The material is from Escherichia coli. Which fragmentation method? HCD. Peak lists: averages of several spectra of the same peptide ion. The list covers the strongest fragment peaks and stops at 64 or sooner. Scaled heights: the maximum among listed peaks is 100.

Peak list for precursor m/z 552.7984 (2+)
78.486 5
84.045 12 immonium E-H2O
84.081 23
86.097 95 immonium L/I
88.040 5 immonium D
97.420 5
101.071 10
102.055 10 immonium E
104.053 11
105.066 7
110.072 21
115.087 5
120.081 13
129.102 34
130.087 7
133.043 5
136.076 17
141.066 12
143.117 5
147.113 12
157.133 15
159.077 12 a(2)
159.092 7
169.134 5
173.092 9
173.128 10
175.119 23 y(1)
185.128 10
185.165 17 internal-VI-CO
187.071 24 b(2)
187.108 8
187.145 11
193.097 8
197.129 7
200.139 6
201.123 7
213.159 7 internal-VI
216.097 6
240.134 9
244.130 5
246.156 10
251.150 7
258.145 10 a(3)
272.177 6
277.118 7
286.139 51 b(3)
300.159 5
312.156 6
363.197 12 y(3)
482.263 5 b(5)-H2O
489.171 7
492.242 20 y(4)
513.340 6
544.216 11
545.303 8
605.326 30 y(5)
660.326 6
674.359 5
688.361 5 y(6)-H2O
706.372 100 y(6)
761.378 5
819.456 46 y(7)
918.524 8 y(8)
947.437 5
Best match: ADVITIETSR
Chance of being right: 0.99
Chemical formula: C46H81N13O18 | Calculated monoisotopic mass: 1103.5823 Da | Explained intensity: 55% | Bond coverage: 7 of 9 | Protein: 5-methyltetrahydropteroyltriglutamate--homocysteine methyltransferase (metE, P25665) | Residues: 659-668 | Taxon: Escherichia coli